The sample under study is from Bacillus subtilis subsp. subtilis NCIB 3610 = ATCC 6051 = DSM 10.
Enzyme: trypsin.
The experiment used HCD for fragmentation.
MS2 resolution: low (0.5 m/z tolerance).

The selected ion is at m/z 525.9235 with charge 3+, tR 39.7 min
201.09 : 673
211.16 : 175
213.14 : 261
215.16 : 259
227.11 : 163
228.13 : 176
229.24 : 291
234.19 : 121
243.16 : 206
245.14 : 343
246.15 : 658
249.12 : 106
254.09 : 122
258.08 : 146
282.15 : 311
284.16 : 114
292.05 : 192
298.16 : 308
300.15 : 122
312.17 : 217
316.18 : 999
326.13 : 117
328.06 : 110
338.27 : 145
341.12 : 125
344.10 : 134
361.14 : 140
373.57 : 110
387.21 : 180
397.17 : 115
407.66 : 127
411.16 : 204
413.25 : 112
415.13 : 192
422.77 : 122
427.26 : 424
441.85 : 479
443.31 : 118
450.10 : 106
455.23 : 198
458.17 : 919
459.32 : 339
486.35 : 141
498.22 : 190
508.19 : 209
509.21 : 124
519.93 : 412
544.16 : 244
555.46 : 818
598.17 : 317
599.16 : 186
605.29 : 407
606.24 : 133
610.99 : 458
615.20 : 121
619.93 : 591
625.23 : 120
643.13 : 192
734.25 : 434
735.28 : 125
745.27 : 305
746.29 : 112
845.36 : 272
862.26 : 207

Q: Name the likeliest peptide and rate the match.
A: EVAEDVAQEFPDVK [99%]

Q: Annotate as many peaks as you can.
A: 201.09 [a2], 228.13 [y2-H2O], 246.15 [y2], 282.15 [b3-H2O], 300.15 [b3], 344.10 [y3-NH3], 361.14 [y3], 411.16 [b4-H2O], 458.17 [y4], 459.32 [y4 M+1], 486.35 [b9(2+)], 519.93 [precursor-H2O(3+)], 544.16 [b5], 605.29 [y5], 606.24 [y5 M+1], 625.23 [b6-H2O], 734.25 [y6], 735.28 [y6 M+1], 845.36 [y7-NH3]

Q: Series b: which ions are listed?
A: b3, b5 and b9.